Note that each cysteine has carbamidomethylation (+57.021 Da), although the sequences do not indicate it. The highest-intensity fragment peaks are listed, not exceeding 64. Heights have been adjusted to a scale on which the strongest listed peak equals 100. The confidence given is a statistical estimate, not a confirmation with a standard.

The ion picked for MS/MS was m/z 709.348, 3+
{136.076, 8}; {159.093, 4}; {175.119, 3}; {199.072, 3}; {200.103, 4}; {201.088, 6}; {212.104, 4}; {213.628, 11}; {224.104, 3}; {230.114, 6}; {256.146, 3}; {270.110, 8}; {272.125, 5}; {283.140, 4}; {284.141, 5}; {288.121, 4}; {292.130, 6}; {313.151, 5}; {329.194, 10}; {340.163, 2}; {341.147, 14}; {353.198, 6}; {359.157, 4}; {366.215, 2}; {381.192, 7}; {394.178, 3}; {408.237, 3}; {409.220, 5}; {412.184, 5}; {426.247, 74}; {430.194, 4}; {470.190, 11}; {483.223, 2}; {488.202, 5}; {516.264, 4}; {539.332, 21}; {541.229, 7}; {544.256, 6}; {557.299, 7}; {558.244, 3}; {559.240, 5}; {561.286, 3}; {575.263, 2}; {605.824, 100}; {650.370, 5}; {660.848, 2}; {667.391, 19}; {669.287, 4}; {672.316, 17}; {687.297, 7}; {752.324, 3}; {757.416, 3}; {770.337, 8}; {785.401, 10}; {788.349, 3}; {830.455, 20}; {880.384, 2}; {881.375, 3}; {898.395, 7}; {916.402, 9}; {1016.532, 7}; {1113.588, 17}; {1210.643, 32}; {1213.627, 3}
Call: Q[Deamidated]SAAEAQTQPPWYQLPPGR (0.99)
PTMs: deamidation on Q1
Monoisotopic mass: 2125.0229 Da
Share of listed intensity explained: 90%
Protein: Leukocyte receptor cluster member 1 (LENG1, Q96BZ8)
Location: 119-137
Taxon: Homo sapiens
Measured neutral mass: 2125.022 Da
Stretches of unproven order: Q1-A3, P17-G18
Peak labels:
175.12 → y1
329.19 → y3
426.25 → y4
213.63 → y4^2
539.33 → y5
667.39 → y6
830.46 → y7
1016.53 → y8
1113.59 → y9
557.30 → y9^2
1210.64 → y10
605.82 → y10^2
288.12 → b3
359.16 → b4
488.20 → b5
559.24 → b6
687.30 → b7
788.35 → b8
916.40 → b9
408.24 → y4-H2O
409.22 → y4-NH3
650.37 → y6-NH3
199.07 → b2-H2O
270.11 → b3-H2O
341.15 → b4-H2O
470.19 → b5-H2O
541.23 → b6-H2O
669.29 → b7-H2O
770.34 → b8-H2O
898.40 → b9-H2O
200.10 → internal-AQ
201.09 → internal-AE
212.10 → internal-QT-H2O
230.11 → internal-QT
256.15 → internal-PW-CO
272.13 → internal-AAE
284.14 → internal-PW
292.13 → internal-YQ
381.19 → internal-PPW
430.19 → internal-EAQT
544.26 → internal-PPWY
575.26 → internal-PWYQ
672.32 → internal-PPWYQ
785.40 → internal-PPWYQL
136.08 → imm. Y
159.09 → imm. W

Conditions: Species: Homo sapiens. The method of fragmentation was HCD.